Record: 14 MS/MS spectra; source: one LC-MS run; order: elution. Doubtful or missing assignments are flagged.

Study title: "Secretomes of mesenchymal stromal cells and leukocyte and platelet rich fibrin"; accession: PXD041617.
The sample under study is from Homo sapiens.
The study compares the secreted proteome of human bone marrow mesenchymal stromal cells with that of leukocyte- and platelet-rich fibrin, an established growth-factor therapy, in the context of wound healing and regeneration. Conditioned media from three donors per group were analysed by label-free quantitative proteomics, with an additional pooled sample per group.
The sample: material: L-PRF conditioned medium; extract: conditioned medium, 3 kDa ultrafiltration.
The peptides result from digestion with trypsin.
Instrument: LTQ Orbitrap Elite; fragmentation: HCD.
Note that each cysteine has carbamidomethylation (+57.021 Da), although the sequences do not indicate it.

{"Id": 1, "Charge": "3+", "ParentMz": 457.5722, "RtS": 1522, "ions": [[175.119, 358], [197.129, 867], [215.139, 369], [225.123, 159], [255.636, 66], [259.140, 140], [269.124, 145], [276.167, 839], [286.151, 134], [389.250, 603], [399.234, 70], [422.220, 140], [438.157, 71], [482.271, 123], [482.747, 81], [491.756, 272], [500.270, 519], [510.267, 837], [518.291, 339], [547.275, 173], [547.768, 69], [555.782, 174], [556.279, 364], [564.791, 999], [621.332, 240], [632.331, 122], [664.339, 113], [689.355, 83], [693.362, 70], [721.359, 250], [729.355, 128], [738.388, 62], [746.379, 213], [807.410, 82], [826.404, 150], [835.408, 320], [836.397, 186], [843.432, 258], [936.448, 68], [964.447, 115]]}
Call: ELERPGGNEITR
Reliability: 0.99
Protein match: Fibrinogen alpha chain (FGA, P02671)
Residues the ladder does not order: none
Assigned peaks: y1 (175.119) | a2 (215.139) | b2-H2O (225.123) | b4-H2O 2+ (255.636) | y2-NH3 (259.140) | y2 (276.167) | internal-ER (286.151) | y3 (389.250) | internal-LER (399.234) | y8 2+ (422.220) | y9-NH3 2+ (491.756) | y9 2+ (500.270) | b4-H2O (510.267) | y4 (518.291) | y10-H2O 2+ (555.782) | y10-NH3 2+ (556.279) | y10 2+ (564.791) | y11 2+ (621.332) | y5 (632.331) | b6-H2O (664.339) | y6 (689.355) | b7-H2O (721.359) | y7-NH3 (729.355) | y7 (746.379) | y8-NH3 (826.404) | b8-H2O (835.408) | b8-NH3 (836.397) | y8 (843.432) | b9-H2O (964.447)

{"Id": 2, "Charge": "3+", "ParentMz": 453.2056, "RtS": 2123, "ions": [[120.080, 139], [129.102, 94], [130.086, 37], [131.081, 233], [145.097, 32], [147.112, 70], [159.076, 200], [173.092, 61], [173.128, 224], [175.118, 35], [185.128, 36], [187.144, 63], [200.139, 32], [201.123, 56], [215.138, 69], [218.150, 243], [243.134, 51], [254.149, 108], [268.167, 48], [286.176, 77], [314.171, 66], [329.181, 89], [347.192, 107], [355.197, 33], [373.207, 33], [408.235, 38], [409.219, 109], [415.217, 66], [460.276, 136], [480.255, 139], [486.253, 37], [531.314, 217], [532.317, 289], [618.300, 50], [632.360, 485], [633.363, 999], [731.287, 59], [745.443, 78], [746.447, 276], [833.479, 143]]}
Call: KEENDDFASFR
Reliability: 0.75
Assigned peaks: imm F (120.080) | y1 (175.118) | y5 2+ (314.171) | y3 (409.219) | y4 (480.255) | b6 (731.287)

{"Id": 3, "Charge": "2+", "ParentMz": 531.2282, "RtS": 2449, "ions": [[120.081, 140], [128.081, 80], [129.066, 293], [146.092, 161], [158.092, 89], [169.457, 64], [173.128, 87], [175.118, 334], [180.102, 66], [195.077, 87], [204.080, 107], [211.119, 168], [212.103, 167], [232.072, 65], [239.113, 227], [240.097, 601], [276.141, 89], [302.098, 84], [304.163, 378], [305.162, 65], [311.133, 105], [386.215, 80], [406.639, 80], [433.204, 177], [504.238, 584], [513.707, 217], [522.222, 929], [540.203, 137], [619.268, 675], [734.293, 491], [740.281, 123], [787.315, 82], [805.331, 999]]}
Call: QQADDAEER
Reliability: 0.99
Residues the ladder does not order: none
Assigned peaks: y1-NH3 (158.092) | y1 (175.118) | b2-H2O (239.113) | b2-NH3 (240.097) | internal-ADD (302.098) | y2 (304.163) | b3-NH3 (311.133) | y3 (433.204) | y4 (504.238) | precursor-H2O 2+ (522.222) | b5-H2O (540.203) | y5 (619.268) | y6 (734.293) | b7-H2O (740.281) | y7-H2O (787.315) | y7 (805.331)

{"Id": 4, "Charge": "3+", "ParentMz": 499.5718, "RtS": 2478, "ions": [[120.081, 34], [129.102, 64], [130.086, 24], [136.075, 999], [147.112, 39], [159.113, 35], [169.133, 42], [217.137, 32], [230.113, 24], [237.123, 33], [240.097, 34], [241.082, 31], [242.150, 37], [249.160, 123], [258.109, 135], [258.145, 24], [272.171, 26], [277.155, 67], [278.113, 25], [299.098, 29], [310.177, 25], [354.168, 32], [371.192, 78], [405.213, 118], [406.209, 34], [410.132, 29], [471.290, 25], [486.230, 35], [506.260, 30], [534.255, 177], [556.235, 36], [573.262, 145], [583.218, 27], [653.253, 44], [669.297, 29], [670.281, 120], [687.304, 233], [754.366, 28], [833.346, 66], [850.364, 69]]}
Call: YLQEIYNSN[Ammonia-loss]NQK
Reliability: 0.25
Also possible: YLQEIYNSNN[Ammonia-loss]QK, probability 0.25; YLQEIYNSNNQ[Ammonia-loss]K, probability 0.25
Assigned peaks for the leading candidate: y1-H2O (129.102) | y1-NH3 (130.086) | imm Y (136.075) | y1 (147.112) | internal-QE-CO (230.113) | internal-QE-H2O (240.097) | internal-LQ (242.150) | a2 (249.160) | internal-QE (258.109) | y2-NH3 (258.145) | b2 (277.155) | internal-YN (278.113) | internal-NSN[Ammonia-loss] (299.098) | internal-LQE (371.192) | b3 (405.213) | y4 (486.230) | a4 (506.260) | b4 (534.255) | y5-NH3 (556.235) | y5 (573.262) | y6-H2O (669.297) | y6-NH3 (670.281) | y6 (687.304) | y7-NH3 (833.346) | y7 (850.364)

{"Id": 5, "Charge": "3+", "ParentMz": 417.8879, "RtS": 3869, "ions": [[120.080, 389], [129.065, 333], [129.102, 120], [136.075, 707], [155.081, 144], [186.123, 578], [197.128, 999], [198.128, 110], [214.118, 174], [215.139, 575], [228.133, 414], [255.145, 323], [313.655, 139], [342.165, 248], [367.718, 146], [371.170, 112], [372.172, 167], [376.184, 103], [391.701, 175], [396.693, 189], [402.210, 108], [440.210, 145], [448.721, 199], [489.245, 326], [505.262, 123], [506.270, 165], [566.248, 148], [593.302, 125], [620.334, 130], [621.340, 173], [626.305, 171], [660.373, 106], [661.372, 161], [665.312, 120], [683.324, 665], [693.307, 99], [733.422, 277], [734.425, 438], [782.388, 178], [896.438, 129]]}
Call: EIINVGHSFHV
Reliability: 0.99
Protein match: Carbonic anhydrase 1 (CA1, P00915)
Residues the ladder does not order: E1-I2, H10-V11
Assigned peaks: imm F (120.080) | a2 (215.139) | y2 (255.145) | y5 2+ (313.655) | y6 2+ (342.165) | y7 2+ (391.701) | y3 (402.210) | y8-NH3 2+ (440.210) | y8 2+ (448.721) | y4 (489.245) | y9 2+ (505.262) | y5 (626.305) | y6-H2O (665.312) | y6 (683.324) | y7 (782.388) | y8 (896.438)

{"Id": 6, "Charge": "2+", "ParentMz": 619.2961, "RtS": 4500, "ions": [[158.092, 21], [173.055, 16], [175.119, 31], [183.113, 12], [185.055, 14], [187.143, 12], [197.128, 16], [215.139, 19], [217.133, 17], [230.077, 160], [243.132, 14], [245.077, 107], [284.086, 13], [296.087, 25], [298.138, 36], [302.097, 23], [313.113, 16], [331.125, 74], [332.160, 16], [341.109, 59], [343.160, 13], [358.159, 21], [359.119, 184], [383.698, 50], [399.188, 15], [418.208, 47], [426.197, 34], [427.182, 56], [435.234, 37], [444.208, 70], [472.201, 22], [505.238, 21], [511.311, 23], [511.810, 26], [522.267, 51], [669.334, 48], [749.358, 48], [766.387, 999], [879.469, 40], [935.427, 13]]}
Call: GGDEIPFSPYR
Reliability: 0.99
Protein match: Filamin-A (FLNA, P21333)
Residues the ladder does not order: G1-D3, P9-Y10
Assigned peaks: y1-NH3 (158.092) | internal-GD (173.055) | y1 (175.119) | internal-EI-CO (215.139) | b3 (230.077) | internal-EI (243.132) | internal-DE (245.077) | internal-GDE-H2O (284.086) | internal-GDE (302.097) | a4 (331.125) | internal-PFS (332.160) | b4-H2O (341.109) | internal-DEI (358.159) | b4 (359.119) | y6 2+ (383.698) | y3-NH3 (418.208) | y3 (435.234) | a5 (444.208) | b5 (472.201) | y4-NH3 (505.238) | y4 (522.267) | y5 (669.334) | y6-NH3 (749.358) | y6 (766.387) | y7 (879.469)

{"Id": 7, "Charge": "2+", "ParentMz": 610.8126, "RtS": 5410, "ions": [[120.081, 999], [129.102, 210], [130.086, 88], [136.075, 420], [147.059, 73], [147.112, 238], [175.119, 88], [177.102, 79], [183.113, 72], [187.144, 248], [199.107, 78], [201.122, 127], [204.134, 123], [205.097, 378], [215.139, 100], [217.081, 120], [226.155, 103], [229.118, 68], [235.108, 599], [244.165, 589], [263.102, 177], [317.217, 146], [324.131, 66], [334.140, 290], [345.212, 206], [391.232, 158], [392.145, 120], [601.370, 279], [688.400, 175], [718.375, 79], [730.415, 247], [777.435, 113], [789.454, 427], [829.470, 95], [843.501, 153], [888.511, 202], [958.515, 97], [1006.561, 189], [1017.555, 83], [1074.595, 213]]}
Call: DFEVENAVLGK
Reliability: 0.99
Protein match: Coagulation factor XIII A chain (F13A1, P00488)
Residues the ladder does not order: D1-F2, A7-V8
Assigned peaks: imm F (120.081) | y1-H2O (129.102) | y1-NH3 (130.086) | y1 (147.112) | internal-EV-CO (201.122) | y2 (204.134) | internal-EV (229.118) | a2 (235.108) | y5 2+ (244.165) | b2 (263.102) | y3 (317.217) | b3 (392.145) | y6 (601.370) | y7 (730.415) | y8 (829.470) | y9 (958.515)

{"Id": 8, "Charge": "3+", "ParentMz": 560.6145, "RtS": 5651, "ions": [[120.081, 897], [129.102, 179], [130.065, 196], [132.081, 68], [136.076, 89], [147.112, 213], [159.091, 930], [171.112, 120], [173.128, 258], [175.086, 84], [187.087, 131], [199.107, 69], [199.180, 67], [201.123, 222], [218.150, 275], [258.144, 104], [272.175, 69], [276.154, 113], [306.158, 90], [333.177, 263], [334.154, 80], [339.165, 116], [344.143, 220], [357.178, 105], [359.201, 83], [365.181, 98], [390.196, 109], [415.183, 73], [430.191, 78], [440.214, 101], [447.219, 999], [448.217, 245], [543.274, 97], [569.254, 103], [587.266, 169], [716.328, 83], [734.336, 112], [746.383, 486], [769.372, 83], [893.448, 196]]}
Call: LSPTGTTEFWLGNEK
Reliability: 0.99
Protein match: Fibrinogen gamma chain (FGG, P02679)
Residues the ladder does not order: L1-S2, P3-E8, W10-L11
Assigned peaks: imm F (120.081) | y1-H2O (129.102) | y1 (147.112) | imm W (159.091) | internal-LG (171.112) | a2 (173.128) | y3-NH3 2+ (187.087) | internal-PT (199.107) | b2 (201.123) | y2-H2O (258.144) | y2 (276.154) | internal-FW-CO (306.158) | internal-FW (334.154) | internal-PTGT (357.178) | y6-NH3 2+ (365.181) | y3 (390.196) | y4-NH3 (430.191) | y4 (447.219) | y5-NH3 (543.274) | internal-PTGTTE (587.266) | y6 (746.383) | b8-H2O (769.372) | y7 (893.448)

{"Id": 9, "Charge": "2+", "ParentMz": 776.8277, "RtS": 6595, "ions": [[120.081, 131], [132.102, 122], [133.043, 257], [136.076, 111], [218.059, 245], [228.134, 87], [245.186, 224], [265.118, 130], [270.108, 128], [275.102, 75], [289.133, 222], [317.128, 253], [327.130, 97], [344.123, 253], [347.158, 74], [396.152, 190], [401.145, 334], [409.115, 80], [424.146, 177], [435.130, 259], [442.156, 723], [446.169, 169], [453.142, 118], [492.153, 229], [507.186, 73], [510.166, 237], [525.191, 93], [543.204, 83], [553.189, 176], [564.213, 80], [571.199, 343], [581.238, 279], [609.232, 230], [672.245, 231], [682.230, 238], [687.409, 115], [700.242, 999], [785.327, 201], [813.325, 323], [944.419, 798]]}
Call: EYCGVPGDGDEELL
Reliability: 0.90
Protein match: Protein AMBP (AMBP, P02760)
Residues the ladder does not order: E1-C3, P6-E12
Assigned peaks: y1 (132.102) | imm C(cam) (133.043) | imm Y (136.076) | y2 (245.186) | a2 (265.118) | internal-PGD (270.108) | b2-H2O (275.102) | internal-CGV (317.128) | internal-PGDG (327.130) | b3-H2O (435.130) | internal-PGDGD (442.156) | b3 (453.142) | b4-H2O (492.153) | b4 (510.166) | internal-PGDGDE (571.199) | a5 (581.238) | b5 (609.232) | y9 (944.419)

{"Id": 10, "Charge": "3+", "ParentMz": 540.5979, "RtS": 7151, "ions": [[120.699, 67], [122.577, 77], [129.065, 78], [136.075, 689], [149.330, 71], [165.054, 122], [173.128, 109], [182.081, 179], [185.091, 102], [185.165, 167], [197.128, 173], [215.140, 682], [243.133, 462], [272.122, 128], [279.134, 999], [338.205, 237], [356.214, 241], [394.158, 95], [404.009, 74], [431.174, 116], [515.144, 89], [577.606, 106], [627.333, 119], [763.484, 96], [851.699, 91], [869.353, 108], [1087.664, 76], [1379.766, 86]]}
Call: EILVGDVGQTVDDPY
Reliability: 0.90
Protein match: Cofilin-1 (CFL1, P23528)
Residues the ladder does not order: E1-I2, V4-D6, V7-D12
Assigned peaks: imm Y (136.075) | y1 (182.081) | a2 (215.140) | b2 (243.133) | internal-VGD (272.122) | y2 (279.134) | b3-H2O (338.205) | b3 (356.214) | y3 (394.158) | internal-TVDD (431.174) | b6 (627.333)

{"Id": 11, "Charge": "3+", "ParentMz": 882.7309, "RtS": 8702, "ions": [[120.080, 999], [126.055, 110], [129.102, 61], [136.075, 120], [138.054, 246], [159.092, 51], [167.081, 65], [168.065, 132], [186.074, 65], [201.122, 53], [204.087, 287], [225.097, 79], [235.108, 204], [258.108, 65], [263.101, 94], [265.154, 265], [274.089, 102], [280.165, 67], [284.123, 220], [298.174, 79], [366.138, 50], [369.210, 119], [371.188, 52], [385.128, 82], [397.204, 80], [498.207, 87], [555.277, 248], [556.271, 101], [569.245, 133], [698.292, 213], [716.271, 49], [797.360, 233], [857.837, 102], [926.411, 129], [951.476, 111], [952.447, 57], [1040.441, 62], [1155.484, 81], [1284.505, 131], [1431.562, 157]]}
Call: SHCIAEVENDEM[Oxidation]PADLPSLAADFV
Reliability: 0.99
Protein match: Albumin (ALB, P02768)
Residues the ladder does not order: S1-H2, P13-D15, L16-D22, F23-V24
Assigned peaks: imm F (120.080) | internal-SL (201.122) | b2 (225.097) | internal-DF-CO (235.108) | internal-AAD (258.108) | internal-DF (263.101) | y2 (265.154) | internal-LPS-H2O (280.165) | internal-PAD (284.123) | internal-LPS (298.174) | internal-PSLA (369.210) | internal-LAAD (371.188) | b3 (385.128) | internal-PADL (397.204) | b4 (498.207) | internal-PSLAAD (555.277) | b5 (569.245) | b6 (698.292) | b12 2+ (716.271) | b7 (797.360) | b15 2+ (857.837) | b8 (926.411) | b9 (1040.441) | b10 (1155.484) | b11 (1284.505) | b12 (1431.562)

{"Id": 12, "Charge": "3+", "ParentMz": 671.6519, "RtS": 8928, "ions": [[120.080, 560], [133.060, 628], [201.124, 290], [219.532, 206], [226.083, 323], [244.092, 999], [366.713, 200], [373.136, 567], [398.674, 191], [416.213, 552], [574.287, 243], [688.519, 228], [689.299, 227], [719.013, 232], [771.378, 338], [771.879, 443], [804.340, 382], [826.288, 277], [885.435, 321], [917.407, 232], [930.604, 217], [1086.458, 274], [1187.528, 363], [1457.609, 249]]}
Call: no confident match

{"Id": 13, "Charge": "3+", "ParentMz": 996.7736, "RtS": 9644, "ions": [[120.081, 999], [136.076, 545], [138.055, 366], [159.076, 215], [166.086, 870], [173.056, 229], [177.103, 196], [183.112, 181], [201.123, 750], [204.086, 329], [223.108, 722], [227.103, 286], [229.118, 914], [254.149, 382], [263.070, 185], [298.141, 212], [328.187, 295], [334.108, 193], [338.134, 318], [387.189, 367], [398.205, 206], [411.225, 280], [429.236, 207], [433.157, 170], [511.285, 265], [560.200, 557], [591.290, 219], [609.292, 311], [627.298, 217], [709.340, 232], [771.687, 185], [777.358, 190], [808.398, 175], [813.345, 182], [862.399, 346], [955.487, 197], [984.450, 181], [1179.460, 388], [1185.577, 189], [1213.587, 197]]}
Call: EVVTSEDGSDCPEAM[Oxidation]DLGTLSGIGTLDGF
Reliability: 0.85
Also possible: EVVTSEDGSDCP[Oxidation]EAMDLGTLSGIGTLDGF, probability 0.05
Protein match: Fibrinogen alpha chain (FGA, P02671)
Residues the ladder does not order: E1-V2, S5-I23, G24-L26
Assigned peaks for the leading candidate: imm F (120.081) | internal-GT (159.076) | y1 (166.086) | internal-DG (173.056) | a2 (201.123) | y2 (223.108) | internal-PE (227.103) | b2 (229.118) | internal-M[Oxidation]D (263.070) | internal-PEA (298.141) | b3 (328.187) | internal-AM[Oxidation]D (334.108) | y3 (338.134) | internal-DLGT (387.189) | b4-H2O (411.225) | b4 (429.236) | internal-TSED (433.157) | internal-PEAM[Oxidation]D (560.200) | y6 (609.292) | b6-H2O (627.298)

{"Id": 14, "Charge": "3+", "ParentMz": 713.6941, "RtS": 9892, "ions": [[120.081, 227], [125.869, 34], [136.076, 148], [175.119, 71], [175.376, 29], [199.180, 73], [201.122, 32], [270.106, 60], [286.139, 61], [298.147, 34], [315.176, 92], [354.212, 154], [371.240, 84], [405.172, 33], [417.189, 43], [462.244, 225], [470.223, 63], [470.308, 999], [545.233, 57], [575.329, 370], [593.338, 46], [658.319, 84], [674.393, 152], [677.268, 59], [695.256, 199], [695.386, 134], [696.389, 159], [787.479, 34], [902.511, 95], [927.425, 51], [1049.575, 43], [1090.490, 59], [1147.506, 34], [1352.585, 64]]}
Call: ILGDMQPGDYFDLVLFGT[Dehydrated]R
Reliability: 0.85
Protein match: Inter-alpha-trypsin inhibitor heavy chain H1 (ITIH1, P19827)
Residues the ladder does not order: I1-Q6, P7-D9, G17-T18
Assigned peaks: imm F (120.081) | imm Y (136.076) | y1 (175.119) | a2 (199.180) | internal-PGD (270.106) | internal-LGD (286.139) | y3-NH3 (298.147) | y3 (315.176) | y4 (462.244) | y5 (575.329) | b6 (658.319) | y6 (674.393) | y7 (787.479) | y8 (902.511) | b9 (927.425) | y9 (1049.575) | b10 (1090.490) | b12 (1352.585)